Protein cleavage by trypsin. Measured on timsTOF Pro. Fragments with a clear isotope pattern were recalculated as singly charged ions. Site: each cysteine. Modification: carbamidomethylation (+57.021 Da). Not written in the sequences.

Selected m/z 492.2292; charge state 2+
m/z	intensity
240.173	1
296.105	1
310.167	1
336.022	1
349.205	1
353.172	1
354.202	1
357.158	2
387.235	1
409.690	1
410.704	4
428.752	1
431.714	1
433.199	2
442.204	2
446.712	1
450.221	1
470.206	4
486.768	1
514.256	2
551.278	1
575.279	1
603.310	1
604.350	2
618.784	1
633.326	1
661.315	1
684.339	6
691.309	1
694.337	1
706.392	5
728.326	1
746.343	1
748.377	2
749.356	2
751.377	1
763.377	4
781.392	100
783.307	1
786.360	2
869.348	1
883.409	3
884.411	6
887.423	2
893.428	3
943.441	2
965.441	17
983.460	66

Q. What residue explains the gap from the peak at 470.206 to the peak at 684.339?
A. The gap equals 214.133 and corresponds to lysine (K) with hydroxyisobutyrylation, which has a residue mass of 214.132.

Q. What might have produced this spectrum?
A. DSPK[hydroxyisobutyryl]CYK
Posterior probability: 85%
Could also be: none in contention

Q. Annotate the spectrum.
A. 470.206 y3; 514.256 b4; 684.339 y4; 781.392 y5

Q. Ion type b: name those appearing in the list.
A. b4.

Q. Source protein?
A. Proteasome subunit beta type-1 (Psmb1, O09061), residues 66 to 72.

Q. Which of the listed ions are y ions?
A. y3, y4 and y5.

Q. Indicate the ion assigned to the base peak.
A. m/z 781.392 is y5: the last 5 residues (PKCYK), charge 1+.